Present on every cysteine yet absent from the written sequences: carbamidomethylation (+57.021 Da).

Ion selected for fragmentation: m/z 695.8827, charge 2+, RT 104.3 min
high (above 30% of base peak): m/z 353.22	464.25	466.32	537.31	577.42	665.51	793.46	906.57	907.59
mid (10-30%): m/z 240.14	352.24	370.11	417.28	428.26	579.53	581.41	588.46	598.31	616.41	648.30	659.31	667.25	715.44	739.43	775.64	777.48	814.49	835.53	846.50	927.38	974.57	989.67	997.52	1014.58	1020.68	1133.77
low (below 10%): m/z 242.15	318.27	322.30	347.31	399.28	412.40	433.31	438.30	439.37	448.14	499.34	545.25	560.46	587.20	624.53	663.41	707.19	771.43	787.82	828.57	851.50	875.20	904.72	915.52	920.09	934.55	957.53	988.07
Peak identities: 464.25 (y4) | 577.42 (y5 +L) | 775.64 (y7 +VV) | 846.50 (y8 +A) | 974.57 (y9 +Q) | 537.31 (y10(2+) +V) | 318.27 (b3 +TSE) | 417.28 (b4 +V) | 545.25 (b5 +Q) | 616.41 (b6 +A) | 715.44 (b7 +V) | 814.49 (b8 +V) | 1014.58 (b10 +LS) | 828.57 (y8-H2O) | 399.28 (b4-H2O) | 598.31 (b6-H2O) | 997.52 (b10-NH3)
Ranking:
1. TSEVQAVVLSTTR - very strong, 99%
Molecular formula: C58H103N17O22; Calculated mass: 1389.7464 Da; Precursor error: +3.2 ppm; Backbone bonds with an ion: 8 of 12; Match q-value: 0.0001; Protein: Proteasome regulatory non-ATP-ase subunit 2, putative (CGC20_13215, A0A3Q8IEW8); Residues: 847-859

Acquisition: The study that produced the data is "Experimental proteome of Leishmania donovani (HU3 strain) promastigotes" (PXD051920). Sampled organism(s): Leishmania donovani. Recorded for this sample: strain: HU3; material: promastigote cells; time: mid-logarithmic growth phase; medium: RPMI with 10% fetal bovine serum and hemin. Enzyme used for proteolysis: trypsin. The experiment used LTQ Orbitrap Velos as its mass spectrometer. Low-resolution MS/MS; allow 0.5 m/z on fragment masses.